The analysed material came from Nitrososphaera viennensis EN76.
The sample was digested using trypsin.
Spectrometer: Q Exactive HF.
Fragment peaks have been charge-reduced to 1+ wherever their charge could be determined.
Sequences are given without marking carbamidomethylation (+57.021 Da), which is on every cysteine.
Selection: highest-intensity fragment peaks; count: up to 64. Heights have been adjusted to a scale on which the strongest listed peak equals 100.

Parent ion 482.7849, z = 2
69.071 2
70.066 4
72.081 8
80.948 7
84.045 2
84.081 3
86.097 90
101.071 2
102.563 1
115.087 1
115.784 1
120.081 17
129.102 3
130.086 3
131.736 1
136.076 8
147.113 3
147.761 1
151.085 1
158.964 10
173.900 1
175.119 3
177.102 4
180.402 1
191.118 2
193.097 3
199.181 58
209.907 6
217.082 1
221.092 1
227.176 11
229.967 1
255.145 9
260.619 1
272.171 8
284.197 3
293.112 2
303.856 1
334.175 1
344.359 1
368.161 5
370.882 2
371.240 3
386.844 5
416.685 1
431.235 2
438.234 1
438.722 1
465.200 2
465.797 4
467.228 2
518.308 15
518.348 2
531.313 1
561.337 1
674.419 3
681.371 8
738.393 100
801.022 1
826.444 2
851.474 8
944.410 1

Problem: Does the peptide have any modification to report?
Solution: No reportable modification.

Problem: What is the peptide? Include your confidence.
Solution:
1) LIGYFVPR: 99%

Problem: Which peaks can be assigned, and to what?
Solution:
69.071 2 unknown
70.066 4 imm(P)
72.081 8 imm(V)
80.948 7 unknown
84.045 2 unknown
84.081 3 unknown
86.097 90 imm(L/I)
101.071 2 unknown
102.563 1 unknown
115.087 1 unknown
115.784 1 unknown
120.081 17 imm(F)
129.102 3 unknown
130.086 3 unknown
131.736 1 unknown
136.076 8 imm(Y)
147.113 3 unknown
147.761 1 unknown
151.085 1 unknown
158.964 10 unknown
173.900 1 unknown
175.119 3 y1+
177.102 4 unknown
180.402 1 unknown
191.118 2 unknown
193.097 3 internal GY-CO
199.181 58 a2+
209.907 6 unknown
217.082 1 unknown
221.092 1 internal GY
227.176 11 b2+
229.967 1 unknown
255.145 9 y2-NH3+
260.619 1 unknown
272.171 8 y2+
284.197 3 b3+
293.112 2 unknown
303.856 1 unknown
334.175 1 internal IGY
344.359 1 unknown
368.161 5 internal GYF
370.882 2 unknown
371.240 3 y3+
386.844 5 unknown
416.685 1 unknown
431.235 2 unknown
438.234 1 unknown
438.722 1 unknown
465.200 2 unknown
465.797 4 unknown
467.228 2 internal GYFV
518.308 15 y4+
518.348 2 unknown
531.313 1 unknown
561.337 1 unknown
674.419 3 unknown
681.371 8 y5+
738.393 100 y6+
801.022 1 unknown
826.444 2 unknown
851.474 8 y7+
944.410 1 unknown

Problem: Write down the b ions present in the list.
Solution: b2 and b3.

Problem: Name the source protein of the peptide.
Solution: Probable cobalamin biosynthesis protein CobD (cobD, A0A060HT85), residues 35 to 42.

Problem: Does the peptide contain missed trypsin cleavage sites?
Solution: No missed cleavages.